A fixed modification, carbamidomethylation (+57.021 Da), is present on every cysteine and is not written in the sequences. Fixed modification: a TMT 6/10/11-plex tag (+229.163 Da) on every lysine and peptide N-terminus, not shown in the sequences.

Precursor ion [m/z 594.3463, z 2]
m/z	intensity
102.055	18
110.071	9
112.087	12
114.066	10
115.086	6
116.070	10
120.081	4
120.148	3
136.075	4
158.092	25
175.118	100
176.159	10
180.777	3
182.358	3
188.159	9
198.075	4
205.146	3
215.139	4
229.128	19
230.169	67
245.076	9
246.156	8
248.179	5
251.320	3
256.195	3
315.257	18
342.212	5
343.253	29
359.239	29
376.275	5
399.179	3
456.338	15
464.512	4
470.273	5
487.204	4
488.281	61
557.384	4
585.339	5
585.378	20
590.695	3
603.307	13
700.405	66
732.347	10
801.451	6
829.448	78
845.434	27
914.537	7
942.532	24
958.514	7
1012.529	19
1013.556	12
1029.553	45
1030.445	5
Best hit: LLEDELAR, secure
PTMs: only the fixed ones; Chemical formula: C49[13C]4H91N12[15N]O17; Matched intensity: 78%; Bonds covered: 7 of 7; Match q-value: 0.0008; Protein match: Uncharacterized protein (NEMVEDRAFT_v1g63023, A7RM94); Protein positions: 48-55; Taxon: Nematostella vectensis; Observed mass: 1186.678 Da; Order not shown by the fragments: none
Fragment assignments: 102.055 = Imm-E; 112.087 = Imm-R-NH3; 158.092 = y1-NH3; 175.118 = y1; 229.128 = y2-NH3; 230.169 = intact tag; 245.076 = int ED; 246.156 = y2; 315.257 = a1; 342.212 = y3-NH3; 343.253 = b1; 359.239 = y3; 456.338 = b2; 470.273 = y4-H2O; 487.204 = int LEDE; 488.281 = y4; 557.384 = a3; 585.339 = parent-H2O++; 585.378 = b3; 603.307 = y5; 700.405 = b4; 732.347 = y6; 801.451 = a5; 829.448 = b5; 845.434 = y7; 914.537 = a6; 942.532 = b6

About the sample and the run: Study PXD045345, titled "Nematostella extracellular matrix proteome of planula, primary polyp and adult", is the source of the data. The biological material was derived from Nematostella vectensis. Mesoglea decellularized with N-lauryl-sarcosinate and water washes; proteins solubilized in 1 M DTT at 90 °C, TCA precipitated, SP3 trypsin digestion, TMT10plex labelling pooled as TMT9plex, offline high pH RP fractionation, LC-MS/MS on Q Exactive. Sample conditions: material: decellularized mesoglea (extracellular matrix). Digestion protease: trypsin. The data come from Q Exactive.